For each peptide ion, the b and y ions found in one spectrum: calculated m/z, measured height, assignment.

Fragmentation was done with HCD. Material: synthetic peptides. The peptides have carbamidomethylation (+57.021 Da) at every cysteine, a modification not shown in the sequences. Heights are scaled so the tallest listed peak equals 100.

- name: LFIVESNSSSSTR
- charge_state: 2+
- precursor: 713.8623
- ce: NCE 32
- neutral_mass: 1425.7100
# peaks
[175.119,5] [y1+]
[261.160,100] [b2+]
[276.167,2] [y2+]
[363.199,4] [y3+]
[374.244,25] [b3+]
[450.231,5] [y4+]
[473.312,2] [b4+]
[527.244,1] [y10++]
[537.263,7] [y5+]
[583.786,1] [y11++]
[602.355,1] [b5+]
[624.295,10] [y6+]
[738.338,15] [y7+]
[825.370,50] [y8+]
[954.412,75] [y9+]
[1053.481,73] [y10+]
[1166.565,32] [y11+]
[1313.633,3] [y12+]

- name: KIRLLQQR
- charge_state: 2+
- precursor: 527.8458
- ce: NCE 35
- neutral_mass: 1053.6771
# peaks
[175.119,100] [y1+]
[242.186,9] [b2+]
[303.178,5] [y2+]
[398.287,6] [b3+]
[407.256,8] [y6++]
[463.798,6] [y7++]
[544.320,10] [y4+]
[657.404,25] [y5+]
[752.514,7] [b6+]
[813.505,10] [y6+]
[880.573,12] [b7+]

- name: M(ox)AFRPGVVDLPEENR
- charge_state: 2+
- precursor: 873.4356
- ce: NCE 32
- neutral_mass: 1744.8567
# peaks
[175.119,30] [y1+]
[289.162,27] [y2+]
[418.204,13] [y3+]
[522.249,13] [b4+]
[644.300,13] [y5+]
[757.384,100] [y6+]
[799.918,11] [y14++]
[989.487,42] [b9+]
[1102.571,9] [b10+]
[1224.622,41] [y11+]

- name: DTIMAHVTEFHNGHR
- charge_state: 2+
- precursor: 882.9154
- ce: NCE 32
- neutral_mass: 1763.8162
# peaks
[175.119,23] [y1+]
[217.082,13] [b2+]
[330.166,35] [b3+]
[369.199,8] [y3+]
[461.206,15] [b4+]
[483.242,15] [y4+]
[532.244,12] [b5+]
[548.768,4] [y9++]
[617.297,32] [y10++]
[620.301,17] [y5+]
[652.816,19] [y11++]
[669.302,34] [b6+]
[718.336,14] [y12++]
[767.370,26] [y6+]
[768.371,25] [b7+]
[774.878,5] [y13++]
[825.402,11] [y14++]
[869.419,3] [b8+]
[896.412,20] [y7+]
[997.460,100] [y8+]
[998.461,50] [b9+]
[1096.528,65] [y9+]
[1145.530,3] [b10+]
[1233.587,52] [y10+]
[1304.624,29] [y11+]
[1435.665,11] [y12+]
[1453.653,2] [b13+]
[1590.712,3] [b14+]

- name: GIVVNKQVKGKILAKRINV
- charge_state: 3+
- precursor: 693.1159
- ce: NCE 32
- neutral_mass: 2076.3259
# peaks
[118.086,6] [y1+]
[171.113,46] [b2+]
[270.181,68] [b3+]
[369.250,10] [b4+]
[407.269,6] [y7++]
[463.811,8] [y8++]
[501.314,9] [y4+]
[527.858,6] [y9++]
[556.369,15] [y10++]
[576.367,9] [b11++]
[620.417,8] [y11++]
[629.409,12] [y5+]
[632.909,18] [b12++]
[669.951,7] [y12++]
[689.451,11] [b13++]
[700.446,42] [y6+]
[724.969,13] [b14++]
[733.980,20] [y13++]
[798.028,40] [y14++]
[813.531,56] [y7+]
[838.515,13] [b8+]
[855.049,94] [y15++]
[904.583,100] [y16++]
[926.615,33] [y8+]
[954.117,60] [y17++]
[1111.731,32] [y10+]
[1239.826,10] [y11+]

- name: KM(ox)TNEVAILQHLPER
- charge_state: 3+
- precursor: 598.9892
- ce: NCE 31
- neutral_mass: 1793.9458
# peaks
[175.119,24] [y1+]
[276.138,6] [b2+]
[304.162,3] [y2+]
[310.639,3] [b5++]
[326.182,36] [y5++]
[360.173,8] [b6++]
[377.185,2] [b3+]
[390.212,6] [y6++]
[395.692,15] [b7++]
[401.214,89] [y3+]
[446.754,20] [y7++]
[452.234,7] [b8++]
[503.296,14] [y8++]
[508.776,2] [b9++]
[514.298,56] [y4+]
[538.814,10] [y9++]
[588.348,8] [y10++]
[620.271,19] [b5+]
[641.335,20] [b11++]
[651.357,100] [y5+]
[652.870,4] [y11++]
[697.877,12] [b12++]
[709.891,9] [y12++]
[719.339,17] [b6+]
[760.415,33] [y13++]
[779.416,70] [y6+]
[790.376,52] [b7+]
[810.924,5] [b14++]
[833.933,19] [y14++]
[892.500,45] [y7+]
[903.460,41] [b8+]
[1005.584,16] [y8+]
[1016.544,13] [b9+]
[1076.621,21] [y9+]
[1144.603,18] [b10+]
[1175.690,5] [y10+]
[1304.732,2] [y11+]

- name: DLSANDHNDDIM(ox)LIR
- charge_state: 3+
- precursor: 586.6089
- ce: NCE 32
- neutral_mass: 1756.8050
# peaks
[175.119,13] [y1+]
[229.118,26] [b2+]
[288.203,5] [y2+]
[316.150,4] [b3+]
[331.207,1] [y5++]
[401.287,9] [y3+]
[548.323,11] [y4+]
[571.785,18] [y9++]
[629.298,8] [y10++]
[661.407,10] [y5+]
[686.320,15] [y11++]
[721.838,19] [y12++]
[765.354,100] [y13++]
[776.433,5] [y6+]
[891.460,7] [y7+]
[982.386,3] [b9+]
[1005.503,17] [y8+]
[1097.413,1] [b10+]
[1142.562,5] [y9+]
[1257.589,1] [y10+]

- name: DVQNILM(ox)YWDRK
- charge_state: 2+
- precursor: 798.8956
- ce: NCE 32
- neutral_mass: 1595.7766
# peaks
[147.113,4] [y1+]
[215.103,38] [b2+]
[303.214,50] [y2+]
[343.161,47] [b3+]
[418.241,17] [y3+]
[457.204,71] [b4+]
[457.713,1] [y6++]
[514.255,2] [y7++]
[570.288,47] [b5+]
[570.797,6] [y8++]
[604.320,33] [y4+]
[627.819,13] [y9++]
[691.848,37] [y10++]
[741.382,9] [y11++]
[767.383,92] [y5+]
[830.408,6] [b7+]
[914.419,47] [y6+]
[993.471,3] [b8+]
[1027.503,100] [y7+]
[1140.587,27] [y8+]
[1254.630,43] [y9+]
[1382.688,11] [y10+]

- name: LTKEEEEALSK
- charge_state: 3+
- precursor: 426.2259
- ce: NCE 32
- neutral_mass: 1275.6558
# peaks
[147.113,37] [y1+]
[209.637,1] [y4++]
[215.139,8] [b2+]
[234.145,100] [y2+]
[343.234,1] [b3+]
[347.229,34] [y3+]
[418.266,45] [y4+]
[430.206,2] [b7++]
[472.277,5] [b4+]
[531.769,42] [y9++]
[547.309,27] [y5+]
[565.782,1] [b10++]
[582.293,40] [y10++]
[601.319,6] [b5+]
[676.351,18] [y6+]
[730.362,5] [b6+]
[805.394,30] [y7+]
[859.404,3] [b7+]
[930.441,6] [b8+]
[934.436,79] [y8+]
[1062.531,1] [y9+]

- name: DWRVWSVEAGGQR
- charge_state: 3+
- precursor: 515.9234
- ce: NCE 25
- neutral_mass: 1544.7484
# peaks
[175.119,5] [y1+]
[209.114,4] [y4++]
[244.632,10] [y5++]
[302.114,3] [b2+]
[303.178,3] [y2+]
[309.154,4] [y6++]
[358.688,8] [y7++]
[360.199,17] [y3+]
[372.185,5] [b5++]
[402.204,1] [y8++]
[415.701,14] [b6++]
[417.220,91] [y4+]
[458.215,3] [b3+]
[465.235,8] [b7++]
[488.258,95] [y5+]
[529.756,14] [b8++]
[557.283,10] [b4+]
[565.275,5] [b9++]
[617.300,100] [y6+]
[622.828,10] [y11++]
[716.369,10] [y7+]
[743.362,20] [b5+]
[803.401,11] [y8+]
[830.394,46] [b6+]
[929.463,40] [b7+]
[1058.505,14] [b8+]

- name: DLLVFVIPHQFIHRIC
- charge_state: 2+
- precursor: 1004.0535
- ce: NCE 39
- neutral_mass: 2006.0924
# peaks
[179.048,8] [y1+]
[229.118,96] [b2+]
[292.133,2] [y2+]
[342.202,100] [b3+]
[441.271,42] [b4+]
[448.234,10] [y3+]
[555.785,8] [y8++]
[585.293,14] [y4+]
[588.339,16] [b5+]
[604.311,8] [y9++]
[687.408,3] [b6+]
[698.377,7] [y5+]
[845.445,17] [y6+]
[973.504,18] [y7+]
[1110.562,9] [y8+]
[1207.615,98] [y9+]
[1320.699,23] [y10+]
[1419.768,15] [y11+]
[1566.836,19] [y12+]
[1665.905,6] [y13+]

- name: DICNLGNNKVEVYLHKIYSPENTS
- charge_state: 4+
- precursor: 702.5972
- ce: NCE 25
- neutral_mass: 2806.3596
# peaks
[106.050,11] [y1+]
[207.098,31] [y2+]
[229.118,42] [b2+]
[321.140,6] [y3+]
[389.149,16] [b3+]
[503.192,7] [b4+]
[515.243,4] [b9++]
[547.236,12] [y5+]
[588.288,5] [y10++]
[616.276,12] [b5+]
[633.324,2] [b16+++]
[634.268,6] [y6+]
[636.335,4] [y16+++]
[644.830,3] [y11++]
[674.349,11] [y17+++]
[725.374,14] [b18+++]
[726.362,2] [y12++]
[731.371,9] [y19+++]
[754.384,3] [b19+++]
[769.066,4] [y20+++]
[786.735,4] [b20+++]
[807.080,21] [y21+++]
[829.749,12] [b21+++]
[840.417,4] [y14++]
[860.423,100] [y22+++]
[867.764,13] [b22+++]
[885.436,3] [b15++]
[889.952,4] [y15++]
[901.446,12] [b23+++]
[949.483,5] [b16++]
[1087.557,4] [b18++]
[1131.073,5] [b19++]

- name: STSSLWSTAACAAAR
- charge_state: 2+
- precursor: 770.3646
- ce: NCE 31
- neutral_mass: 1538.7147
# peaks
[175.119,14] [y1+]
[189.087,10] [b2+]
[246.156,6] [y2+]
[317.193,8] [y3+]
[363.151,8] [b4+]
[388.230,5] [y4+]
[476.235,8] [b5+]
[548.261,11] [y5+]
[619.298,26] [y6+]
[662.314,6] [b6+]
[690.335,21] [y7+]
[791.383,34] [y8+]
[878.415,100] [y9+]
[1064.494,93] [y10+]
[1177.578,7] [y11+]
[1264.610,3] [y12+]
[1351.642,3] [y13+]

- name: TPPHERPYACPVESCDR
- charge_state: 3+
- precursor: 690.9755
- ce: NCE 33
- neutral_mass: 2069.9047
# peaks
[175.119,10] [y1+]
[199.108,11] [b2+]
[431.690,7] [y7++]
[537.209,7] [y4+]
[605.277,5] [b10++]
[666.251,10] [y5+]
[755.332,6] [y12++]
[765.320,6] [y6+]
[819.854,11] [y13++]
[862.372,16] [y7+]
[888.383,20] [y14++]
[936.909,100] [y15++]
[985.436,4] [y16++]
[1022.403,2] [y8+]
[1353.556,6] [y11+]